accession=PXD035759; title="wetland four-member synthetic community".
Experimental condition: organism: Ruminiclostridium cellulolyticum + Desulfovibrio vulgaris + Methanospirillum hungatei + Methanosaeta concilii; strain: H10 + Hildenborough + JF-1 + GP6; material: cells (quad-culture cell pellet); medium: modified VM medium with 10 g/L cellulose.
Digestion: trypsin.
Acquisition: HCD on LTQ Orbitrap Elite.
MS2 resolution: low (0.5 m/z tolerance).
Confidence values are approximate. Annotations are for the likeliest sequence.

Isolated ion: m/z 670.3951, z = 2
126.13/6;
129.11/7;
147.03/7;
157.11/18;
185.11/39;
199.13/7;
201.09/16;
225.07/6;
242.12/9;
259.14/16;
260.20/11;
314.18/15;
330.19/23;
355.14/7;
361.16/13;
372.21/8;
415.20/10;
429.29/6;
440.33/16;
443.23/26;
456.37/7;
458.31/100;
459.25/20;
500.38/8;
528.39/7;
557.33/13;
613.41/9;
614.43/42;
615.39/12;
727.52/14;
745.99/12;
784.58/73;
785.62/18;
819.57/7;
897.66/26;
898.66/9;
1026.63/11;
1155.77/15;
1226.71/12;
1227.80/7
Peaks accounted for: 129.11 (y1-18); 147.03 (y1); 157.11 (a2); 185.11 (b2); 242.12 (y2-18); 260.20 (y2); 314.18 (b3); 361.16 (y3); 415.20 (a4); 440.33 (y4-18 or y9-18^2); 443.23 (b4); 458.31 (y4); 459.25 (y4+i); 528.39 (a5); 557.33 (y5); 613.41 (b6); 614.43 (y6); 615.39 (y6+i); 727.52 (y7); 784.58 (y8); 785.62 (y8+i); 897.66 (y9); 898.66 (y9+i); 1026.63 (y10); 1155.77 (y11); 1226.71 (y12); 1227.80 (y12+i)
Leading candidate: IAEELGIGVPTLK [near certain, 99%]
Matched intensity: 81% | Bonds covered: 12 of 12 | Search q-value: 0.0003 | Source protein: RNA binding S1 domain protein (Ccel_0354, B8I5S2)